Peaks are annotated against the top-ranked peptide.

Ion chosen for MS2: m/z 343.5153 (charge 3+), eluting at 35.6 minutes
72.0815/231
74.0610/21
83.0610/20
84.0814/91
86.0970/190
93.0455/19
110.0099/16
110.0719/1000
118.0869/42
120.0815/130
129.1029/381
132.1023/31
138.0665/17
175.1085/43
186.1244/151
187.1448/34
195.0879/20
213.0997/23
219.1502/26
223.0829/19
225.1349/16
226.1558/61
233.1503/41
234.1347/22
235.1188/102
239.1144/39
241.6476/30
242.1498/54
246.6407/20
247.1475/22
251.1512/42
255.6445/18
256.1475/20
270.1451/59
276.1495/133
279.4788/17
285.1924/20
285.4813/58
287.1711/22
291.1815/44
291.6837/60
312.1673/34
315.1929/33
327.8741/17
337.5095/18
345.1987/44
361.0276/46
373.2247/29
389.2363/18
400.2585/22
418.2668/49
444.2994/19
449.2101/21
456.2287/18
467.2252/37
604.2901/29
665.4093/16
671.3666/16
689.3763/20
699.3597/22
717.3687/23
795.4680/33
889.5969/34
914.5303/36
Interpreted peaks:
72.0815,immonium V
74.0610,immonium T
86.0970,immonium L/I
110.0719,immonium H
118.0869,y1
175.1085,y2
195.0879,internal HG
239.1144,b2
251.1512,internal HL
312.1673,y3
337.5095,p-H2O(3+)
456.2287,b8(2+)
467.2252,b4
604.2901,b5
689.3763,a6
699.3597,b6-H2O
717.3687,b6
Possible peptides:
- HTLDHLHGV | 0.99
Mods: none
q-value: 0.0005
Species: Homo sapiens
Order taken from the database: H1-T2, L3-D4

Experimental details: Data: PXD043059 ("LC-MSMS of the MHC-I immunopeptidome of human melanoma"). In terms of species, the sample is from Homo sapiens. Sample conditions: extract: MHC class I immunoprecipitated peptides. These peptides were analyzed without prior protease digestion. The spectra were recorded on orbitrap.